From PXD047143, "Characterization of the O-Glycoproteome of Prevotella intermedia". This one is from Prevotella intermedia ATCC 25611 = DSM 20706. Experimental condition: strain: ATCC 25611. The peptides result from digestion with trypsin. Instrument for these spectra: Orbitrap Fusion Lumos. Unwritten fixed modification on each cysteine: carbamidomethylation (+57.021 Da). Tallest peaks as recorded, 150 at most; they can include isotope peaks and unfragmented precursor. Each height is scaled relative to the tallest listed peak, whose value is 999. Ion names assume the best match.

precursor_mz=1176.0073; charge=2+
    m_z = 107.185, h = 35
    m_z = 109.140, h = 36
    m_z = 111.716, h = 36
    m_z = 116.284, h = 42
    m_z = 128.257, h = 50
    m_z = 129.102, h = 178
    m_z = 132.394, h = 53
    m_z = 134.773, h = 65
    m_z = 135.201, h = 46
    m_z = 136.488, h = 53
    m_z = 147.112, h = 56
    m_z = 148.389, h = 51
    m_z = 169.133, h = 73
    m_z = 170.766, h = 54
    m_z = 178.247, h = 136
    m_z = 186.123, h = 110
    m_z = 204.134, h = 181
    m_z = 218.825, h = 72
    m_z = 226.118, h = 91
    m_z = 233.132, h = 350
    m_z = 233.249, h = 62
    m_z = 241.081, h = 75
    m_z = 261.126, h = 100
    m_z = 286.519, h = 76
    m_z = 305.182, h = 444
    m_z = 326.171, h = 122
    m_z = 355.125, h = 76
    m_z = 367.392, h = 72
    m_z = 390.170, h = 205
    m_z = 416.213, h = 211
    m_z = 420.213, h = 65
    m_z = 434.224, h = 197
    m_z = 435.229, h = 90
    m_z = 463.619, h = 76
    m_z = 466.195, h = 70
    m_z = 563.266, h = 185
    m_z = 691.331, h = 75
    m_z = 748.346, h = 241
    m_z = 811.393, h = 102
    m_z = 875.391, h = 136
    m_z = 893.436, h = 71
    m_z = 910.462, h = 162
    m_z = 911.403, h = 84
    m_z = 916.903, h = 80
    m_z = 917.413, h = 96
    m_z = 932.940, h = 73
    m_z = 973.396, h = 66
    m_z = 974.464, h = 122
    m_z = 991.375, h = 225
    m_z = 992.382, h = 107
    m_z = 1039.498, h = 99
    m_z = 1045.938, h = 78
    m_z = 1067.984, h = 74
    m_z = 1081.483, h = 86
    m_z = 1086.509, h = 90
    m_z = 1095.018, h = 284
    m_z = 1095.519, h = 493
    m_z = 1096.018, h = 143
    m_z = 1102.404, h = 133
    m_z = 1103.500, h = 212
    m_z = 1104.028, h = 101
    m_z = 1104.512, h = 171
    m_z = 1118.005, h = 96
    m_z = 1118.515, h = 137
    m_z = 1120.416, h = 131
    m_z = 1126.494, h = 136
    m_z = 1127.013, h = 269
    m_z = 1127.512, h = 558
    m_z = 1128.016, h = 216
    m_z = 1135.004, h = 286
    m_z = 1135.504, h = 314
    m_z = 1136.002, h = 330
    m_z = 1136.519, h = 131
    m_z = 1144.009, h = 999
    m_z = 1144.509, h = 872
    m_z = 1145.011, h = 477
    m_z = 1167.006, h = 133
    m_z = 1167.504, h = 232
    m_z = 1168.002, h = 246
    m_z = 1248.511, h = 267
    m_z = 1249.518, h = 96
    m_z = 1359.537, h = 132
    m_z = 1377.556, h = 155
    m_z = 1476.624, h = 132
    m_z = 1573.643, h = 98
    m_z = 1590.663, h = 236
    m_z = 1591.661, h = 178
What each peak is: 129.10 = y1-H2O, 147.11 = y1, 186.12 = y2-H2O, 204.13 = y2, 233.13 = a2, 261.13 = b2, 305.18 = y3, 326.17 = b3-CH4SO, 390.17 = b3, 416.21 = y4-H2O, 434.22 = y4, 435.23 = y4 isotope, 563.27 = y5, 691.33 = y6, 748.35 = y7, 811.39 = b7-CH4SO, 875.39 = b7, 910.46 = b8-CH4SO, 916.90 = y15^2+, 917.41 = y15^2+ isotope, 974.46 = b8, 991.38 = y8, 992.38 = y8 isotope, 1039.50 = b9-CH4SO, 1045.94 = y17^2+, 1102.40 = y9-H2O, 1103.50 = b9, 1104.51 = b9 isotope, 1120.42 = y9, 1127.01 = precursor-H3PO4^2+, 1127.51 = precursor-H3PO4^2+ isotope, 1128.02 = precursor-H3PO4^2+ 2nd isotope, 1144.01 = precursor-CH4SO^2+, 1144.51 = precursor-CH4SO^2+ isotope, 1145.01 = precursor-CH4SO^2+ 2nd isotope, 1167.01 = precursor-H2O^2+, 1167.50 = precursor-NH3^2+, 1168.00 = precursor-NH3^2+ isotope, 1248.51 = y10, 1249.52 = y10 isotope, 1359.54 = y11-H2O, 1377.56 = y11, 1476.62 = y12, 1573.64 = y13-NH3, 1590.66 = y13, 1591.66 = y13 isotope
Sequences that fit:
* M[Oxidation]IEENKNVEKEY[Phospho]GQEETGK | 99%
Mods: oxidation on M1 and phosphorylation on Y12
Calculated mass: 2350.0036 Da
Explained intensity: 69%
Measured neutral mass: 2350.000 Da